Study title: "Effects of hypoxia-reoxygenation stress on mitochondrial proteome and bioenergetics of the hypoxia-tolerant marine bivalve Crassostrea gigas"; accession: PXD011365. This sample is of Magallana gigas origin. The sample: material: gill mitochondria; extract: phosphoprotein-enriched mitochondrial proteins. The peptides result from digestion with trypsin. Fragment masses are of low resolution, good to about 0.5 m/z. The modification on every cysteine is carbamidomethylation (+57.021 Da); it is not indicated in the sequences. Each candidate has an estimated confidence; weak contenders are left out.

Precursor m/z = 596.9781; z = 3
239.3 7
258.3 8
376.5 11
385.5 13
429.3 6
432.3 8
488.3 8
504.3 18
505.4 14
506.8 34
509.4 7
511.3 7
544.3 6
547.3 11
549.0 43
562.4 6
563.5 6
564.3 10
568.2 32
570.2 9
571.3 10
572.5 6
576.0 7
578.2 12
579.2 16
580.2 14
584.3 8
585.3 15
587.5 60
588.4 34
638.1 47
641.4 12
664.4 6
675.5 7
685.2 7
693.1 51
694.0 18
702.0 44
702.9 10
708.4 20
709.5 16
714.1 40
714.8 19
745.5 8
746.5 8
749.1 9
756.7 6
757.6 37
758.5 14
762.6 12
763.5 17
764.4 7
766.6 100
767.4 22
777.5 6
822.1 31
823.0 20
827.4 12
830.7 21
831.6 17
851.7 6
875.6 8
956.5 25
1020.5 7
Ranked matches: {"SGIEQFDKDQLRPQK": "99%"}
PTMs: none; Explained intensity: 38%; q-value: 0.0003; Stretches of unproven order: K8-D9, L11-Q14
Identified fragments: y6^2 (385.5), y8^2 (506.8), y13^3 (549.0), y9^2 (564.3), y14^3 (568.2), y10^2 (638.1), y5 (641.4), y11^2 (702.0), b13-H2O^2 (749.1), b13^2 or y12-H2O^2 (757.6), y12^2 (766.6), b7 (777.5), b14^2 (822.1), y14^2 (851.7), b9 (1020.5)